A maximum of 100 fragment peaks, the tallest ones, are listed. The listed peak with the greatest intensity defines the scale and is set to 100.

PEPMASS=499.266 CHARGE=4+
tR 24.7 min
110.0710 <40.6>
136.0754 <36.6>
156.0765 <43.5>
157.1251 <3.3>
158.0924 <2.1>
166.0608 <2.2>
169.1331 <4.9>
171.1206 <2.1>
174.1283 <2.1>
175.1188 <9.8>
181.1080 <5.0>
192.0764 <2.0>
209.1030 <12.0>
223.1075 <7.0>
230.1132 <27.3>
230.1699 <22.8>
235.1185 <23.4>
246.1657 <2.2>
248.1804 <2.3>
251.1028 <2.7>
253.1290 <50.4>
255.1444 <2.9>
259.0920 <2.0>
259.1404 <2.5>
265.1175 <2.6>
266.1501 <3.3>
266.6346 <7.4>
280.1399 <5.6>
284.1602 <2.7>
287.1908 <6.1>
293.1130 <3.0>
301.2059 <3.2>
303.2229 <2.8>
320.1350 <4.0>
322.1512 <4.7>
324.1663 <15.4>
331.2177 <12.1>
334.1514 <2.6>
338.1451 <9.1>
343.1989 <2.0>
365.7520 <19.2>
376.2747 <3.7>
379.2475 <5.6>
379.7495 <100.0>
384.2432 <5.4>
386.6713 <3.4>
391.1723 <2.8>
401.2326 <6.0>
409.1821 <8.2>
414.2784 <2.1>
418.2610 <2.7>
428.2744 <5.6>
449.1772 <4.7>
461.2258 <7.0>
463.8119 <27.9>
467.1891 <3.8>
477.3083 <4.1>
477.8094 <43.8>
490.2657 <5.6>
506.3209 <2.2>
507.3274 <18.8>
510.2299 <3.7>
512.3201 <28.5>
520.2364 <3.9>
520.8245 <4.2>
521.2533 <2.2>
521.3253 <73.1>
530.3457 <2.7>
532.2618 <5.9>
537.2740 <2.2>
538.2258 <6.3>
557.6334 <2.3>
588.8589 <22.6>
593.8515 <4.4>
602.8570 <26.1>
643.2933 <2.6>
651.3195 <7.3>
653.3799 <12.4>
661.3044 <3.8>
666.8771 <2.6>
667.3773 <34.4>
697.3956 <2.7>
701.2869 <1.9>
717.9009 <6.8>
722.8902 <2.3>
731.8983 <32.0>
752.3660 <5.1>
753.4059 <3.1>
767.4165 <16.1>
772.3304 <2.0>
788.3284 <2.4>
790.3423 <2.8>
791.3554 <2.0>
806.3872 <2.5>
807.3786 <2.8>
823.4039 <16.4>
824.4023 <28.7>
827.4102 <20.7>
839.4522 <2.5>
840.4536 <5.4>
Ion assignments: 156.0765: y1+ | 253.1290: y2+ | 324.1663: y3+ | 461.2258: y4+ | 532.2618: y5+ | 266.6346: y5++ | 661.3044: y6+ | 790.3423: y7+ | 287.1908: b1+ | 401.2326: b2+ | 379.7495: b3++ | 428.2744: b4++ | 477.8094: b5++ | 521.3253: b6++ | 602.8570: b7++ | 667.3773: b8++ | 731.8983: b9++ | 767.4165: b10++ | 557.6334: b11+++ | 235.1185: y2-H2O+ | 643.2933: y6-H2O+ | 322.1512: y6-H2O++ | 772.3304: y7-H2O+ | 386.6713: y7-H2O++ | 512.3201: b6-H2O++ | 593.8515: b7-H2O++ | 722.8902: b9-H2O++ | 181.1080: internal-AH-CO | 209.1030: internal-AH | 223.1075: internal-SY-CO | 251.1028: internal-SY | 259.0920: internal-EE | 265.1175: internal-YE-CO | 266.1501: internal-PVS-H2O | 280.1399: internal-AHA | 284.1602: internal-PVS | 293.1130: internal-YE | 320.1350: internal-EAH-H2O | 338.1451: internal-EAH | 409.1821: internal-EAHA | 467.1891: internal-EEAH | 110.0710: immonium H | 136.0754: immonium Y | 230.1699: intact tag
Top hit: (+229.16)-GNK(+229.16)PVSYEEAHAPH
Estimated probability: 99%
Mods: a TMT 6/10/11-plex tag on the N-terminus and a TMT 6/10/11-plex tag on K3
Share of listed intensity explained: 66%
Cleavages seen: 13 of 13
Source protein: Small ribosomal subunit protein uS3m (Mrps24, Q9CQV5)
Protein's organism: Mus musculus
Precursor neutral mass: 1993.035 Da
Order not shown by the fragments: none

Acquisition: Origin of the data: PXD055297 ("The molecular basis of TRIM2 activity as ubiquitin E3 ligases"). Species in the dataset: Homo sapiens and Mus musculus. The sample: method: TMT isobaric labelling, high pH reversed-phase fractionation, nanoLC-MS/MS DDA; fraction: fraction 10. Enzyme used for proteolysis: trypsin. How were the ions fragmented? By HCD.